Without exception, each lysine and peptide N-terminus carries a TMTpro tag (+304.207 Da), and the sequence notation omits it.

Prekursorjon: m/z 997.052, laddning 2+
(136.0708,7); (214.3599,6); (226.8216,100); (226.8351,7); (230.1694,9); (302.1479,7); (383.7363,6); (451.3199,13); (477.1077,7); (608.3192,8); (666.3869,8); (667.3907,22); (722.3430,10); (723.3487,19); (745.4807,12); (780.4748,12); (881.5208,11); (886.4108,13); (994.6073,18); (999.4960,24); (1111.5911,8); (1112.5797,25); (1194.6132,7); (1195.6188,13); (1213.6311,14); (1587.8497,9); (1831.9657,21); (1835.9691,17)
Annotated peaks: y1 451.32, b3 608.32, y3 667.39, b4 723.35, y4 780.47, y5 881.52, b5 886.41, y6 994.61, b6 999.50, b7 1112.58, b8-18 1195.62, b8 1213.63, y11 1587.85
Best candidate: TSDDYLLTLSEK
Probability correct: 0.99
Modified residues: only the fixed ones; Explained intensity: 46%; Bond coverage: 9 of 11; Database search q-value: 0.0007; From protein: SohB protein, peptidase U7 family (sohB, Q6ML34); Order not shown by the fragments: S2-D3, S10-E11

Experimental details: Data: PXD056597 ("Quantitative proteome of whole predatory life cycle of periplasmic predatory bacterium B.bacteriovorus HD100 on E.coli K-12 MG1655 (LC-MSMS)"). Organism: Bdellovibrio bacteriovorus HD100. Sample conditions: strain: HD100 and K-12 MG1655; material: cell pellet; genotype: wild type; medium: Ca/HEPES buffer. Peptides were generated by digestion with trypsin. Instrument = Orbitrap Fusion Lumos.